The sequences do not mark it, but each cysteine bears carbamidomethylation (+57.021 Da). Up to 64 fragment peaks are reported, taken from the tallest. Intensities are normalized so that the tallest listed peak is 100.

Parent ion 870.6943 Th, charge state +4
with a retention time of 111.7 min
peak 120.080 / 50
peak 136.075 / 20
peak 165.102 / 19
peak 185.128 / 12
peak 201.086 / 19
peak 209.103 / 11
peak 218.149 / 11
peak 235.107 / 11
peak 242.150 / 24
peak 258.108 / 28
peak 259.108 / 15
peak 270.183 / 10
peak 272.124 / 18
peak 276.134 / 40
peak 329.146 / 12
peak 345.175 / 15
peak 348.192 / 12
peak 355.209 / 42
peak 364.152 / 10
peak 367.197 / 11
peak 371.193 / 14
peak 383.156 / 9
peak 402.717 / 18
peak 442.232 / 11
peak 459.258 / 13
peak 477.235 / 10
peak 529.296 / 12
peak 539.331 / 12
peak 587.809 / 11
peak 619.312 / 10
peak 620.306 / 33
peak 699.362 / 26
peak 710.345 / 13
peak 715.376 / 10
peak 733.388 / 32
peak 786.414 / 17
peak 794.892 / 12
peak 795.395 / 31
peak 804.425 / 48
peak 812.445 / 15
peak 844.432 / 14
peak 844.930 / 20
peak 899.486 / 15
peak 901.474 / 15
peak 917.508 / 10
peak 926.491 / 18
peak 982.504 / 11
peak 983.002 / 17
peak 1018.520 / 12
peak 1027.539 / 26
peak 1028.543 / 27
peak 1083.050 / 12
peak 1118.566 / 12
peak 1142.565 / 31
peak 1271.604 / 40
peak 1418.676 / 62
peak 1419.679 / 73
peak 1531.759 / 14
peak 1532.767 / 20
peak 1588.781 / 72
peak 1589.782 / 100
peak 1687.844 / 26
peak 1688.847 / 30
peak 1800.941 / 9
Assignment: FQSSAVLALQEAAEAYLVGLFEDTNLCAIHAK
Confidence in the match: 99%
Precursor mass error: +1.1 ppm | Share of listed intensity explained: 85% | Bonds covered: 20 of 31 | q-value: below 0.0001 | Protein: Histone H3 (TGME49_261240, A0A125YSM1)
Ion assignments:
peak 120.080 / 50 <F immonium>
peak 136.075 / 20 <Y immonium>
peak 165.102 / 19 <?>
peak 185.128 / 12 <internal LA>
peak 201.086 / 19 <internal EA>
peak 209.103 / 11 <internal HA>
peak 218.149 / 11 <y(2)>
peak 235.107 / 11 <internal AY>
peak 242.150 / 24 <internal LQ>
peak 258.108 / 28 <internal QE>
peak 259.108 / 15 <b(2)-NH3>
peak 270.183 / 10 <internal LVG>
peak 272.124 / 18 <internal EAA>
peak 276.134 / 40 <b(2)>
peak 329.146 / 12 <internal QEA>
peak 345.175 / 15 <internal SSAV>
peak 348.192 / 12 <internal AYL>
peak 355.209 / 42 <y(3)>
peak 364.152 / 10 <internal EAY>
peak 367.197 / 11 <?>
peak 371.193 / 14 <internal LQE>
peak 383.156 / 9 <?>
peak 402.717 / 18 <?>
peak 442.232 / 11 <internal ALQE>
peak 459.258 / 13 <?>
peak 477.235 / 10 <internal EAYL>
peak 529.296 / 12 <?>
peak 539.331 / 12 <y(5)>
peak 587.809 / 11 <?>
peak 619.312 / 10 <?>
peak 620.306 / 33 <b(6)>
peak 699.362 / 26 <y(6)>
peak 710.345 / 13 <?>
peak 715.376 / 10 <b(7)-H2O>
peak 733.388 / 32 <b(7)>
peak 786.414 / 17 <b(8)-H2O>
peak 794.892 / 12 <y(14)²⁺>
peak 795.395 / 31 <?>
peak 804.425 / 48 <b(8)>
peak 812.445 / 15 <y(7)>
peak 844.432 / 14 <y(15)²⁺>
peak 844.930 / 20 <y(15)²⁺ 13C>
peak 899.486 / 15 <?>
peak 901.474 / 15 <?>
peak 917.508 / 10 <b(9)>
peak 926.491 / 18 <y(8)>
peak 982.504 / 11 <y(17)²⁺>
peak 983.002 / 17 <y(17)²⁺ 13C>
peak 1018.520 / 12 <?>
peak 1027.539 / 26 <y(9)>
peak 1028.543 / 27 <b(10)-NH3>
peak 1083.050 / 12 <?>
peak 1118.566 / 12 <?>
peak 1142.565 / 31 <y(10)>
peak 1271.604 / 40 <y(11)>
peak 1418.676 / 62 <y(12)>
peak 1419.679 / 73 <y(12) 13C>
peak 1531.759 / 14 <y(13)>
peak 1532.767 / 20 <y(13) 13C>
peak 1588.781 / 72 <y(14)>
peak 1589.782 / 100 <y(14) 13C>
peak 1687.844 / 26 <y(15)>
peak 1688.847 / 30 <y(15) 13C>
peak 1800.941 / 9 <y(16)>

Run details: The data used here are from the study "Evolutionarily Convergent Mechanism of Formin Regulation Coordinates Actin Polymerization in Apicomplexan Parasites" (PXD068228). Organism of origin: Toxoplasma gondii ME49. Proteins were proteolysed with trypsin. The instrument was Orbitrap Eclipse.